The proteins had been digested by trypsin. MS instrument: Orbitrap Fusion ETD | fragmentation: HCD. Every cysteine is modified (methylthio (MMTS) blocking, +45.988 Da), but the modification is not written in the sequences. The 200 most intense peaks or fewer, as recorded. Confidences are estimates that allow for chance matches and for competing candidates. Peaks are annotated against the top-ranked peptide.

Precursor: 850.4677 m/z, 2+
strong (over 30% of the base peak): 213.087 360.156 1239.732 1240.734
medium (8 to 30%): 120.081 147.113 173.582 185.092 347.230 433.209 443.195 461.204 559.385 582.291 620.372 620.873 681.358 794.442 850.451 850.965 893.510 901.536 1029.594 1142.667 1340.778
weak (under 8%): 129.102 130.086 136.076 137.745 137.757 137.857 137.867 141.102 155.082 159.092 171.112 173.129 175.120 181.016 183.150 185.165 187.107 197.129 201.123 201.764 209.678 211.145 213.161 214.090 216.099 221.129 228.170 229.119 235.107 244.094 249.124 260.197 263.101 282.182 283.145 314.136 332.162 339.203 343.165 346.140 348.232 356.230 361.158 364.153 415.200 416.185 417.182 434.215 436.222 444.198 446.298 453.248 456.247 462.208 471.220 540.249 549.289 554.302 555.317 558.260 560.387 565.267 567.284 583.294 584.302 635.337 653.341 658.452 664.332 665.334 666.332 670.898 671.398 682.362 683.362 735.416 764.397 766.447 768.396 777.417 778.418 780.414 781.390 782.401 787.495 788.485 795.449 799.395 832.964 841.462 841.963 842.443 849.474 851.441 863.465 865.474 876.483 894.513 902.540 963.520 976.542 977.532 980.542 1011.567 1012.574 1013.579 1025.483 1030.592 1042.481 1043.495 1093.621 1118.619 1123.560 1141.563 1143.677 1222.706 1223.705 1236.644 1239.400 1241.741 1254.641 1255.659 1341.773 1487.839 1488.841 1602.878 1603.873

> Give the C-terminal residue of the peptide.
Lysine (K).

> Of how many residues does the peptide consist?
Number of residues: 15.

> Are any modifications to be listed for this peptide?
The answer is no.

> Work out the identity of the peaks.
  147.113 y1
  260.197 y2
  347.230 y3
  446.298 y4
  559.385 y5
  658.452 y6
  787.495 y7
  901.536 y8
  1029.594 y9
  1239.732 y11
  620.372 y11++
  1340.778 y12
  670.898 y12++
  1487.839 y13
  1602.878 y14
  213.087 b2
  360.156 b3
  461.204 b4
  558.260 b5
  799.395 b7
  1042.481 b9
  1141.563 b10
  1254.641 b11
  129.102 y1-H2O
  130.086 y1-NH3
  1012.574 y9-NH3
  1222.706 y11-NH3
  735.416 y13-H2O++
  443.195 b4-H2O
  540.249 b5-H2O
  781.390 b7-H2O
  185.092 a2
  332.162 a3
  433.209 a4
  841.462 p-H2O++
  173.129 SL-CO internal
  183.150 PL-CO internal
  185.165 VL-CO internal
  187.107 VS internal
  201.123 SL internal
  211.145 PL internal
  213.161 VL internal
  216.099 NE-CO internal
  221.129 FT-CO internal
  229.119 EV internal
  244.094 NE internal
  249.124 FT internal
  339.203 PLQ internal
  343.165 NEV internal
  346.140 DFT-H2O internal
  364.153 DFT internal
  453.248 PLQN internal
  456.247 NEVL internal
  471.220 QNEV internal
  582.291 PLQNE internal
  681.358 PLQNEV internal
  120.081 F immonium
  214.090 b2 13C
  348.232 y3 13C
  361.158 b3 13C
  434.215 a4 13C
  444.198 b4-H2O 13C
  462.208 b4 13C
  560.387 y5 13C
  583.294 PLQNE internal 13C
  584.302 PLQNE internal 13C2
  620.873 y11++ 13C
  671.398 y12++ 13C
  682.362 PLQNEV internal 13C
  683.362 PLQNEV internal 13C2
  841.963 p-H2O++ 13C
  902.540 y8 13C
  1013.579 y9-NH3 13C
  1030.592 y9 13C
  1223.705 y11-NH3 13C
  1240.734 y11 13C
  1241.741 y11 13C2
  1341.773 y12 13C
  1488.841 y13 13C
  1603.873 y14 13C

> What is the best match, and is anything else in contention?
1) PDFTPLQNEVLVSLK, probability 0.99

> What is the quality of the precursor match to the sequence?
The calculated value is m/z 850.4669, and the resulting error is +0.9 ppm.

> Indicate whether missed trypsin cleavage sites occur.
Missed cleavages: none.

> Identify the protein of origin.
Protein LEG1 homolog (Leg1, Q8C6C9), residues 281 to 295.

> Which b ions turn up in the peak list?
b2, b3, b4, b5, b7, b9, b10 and b11.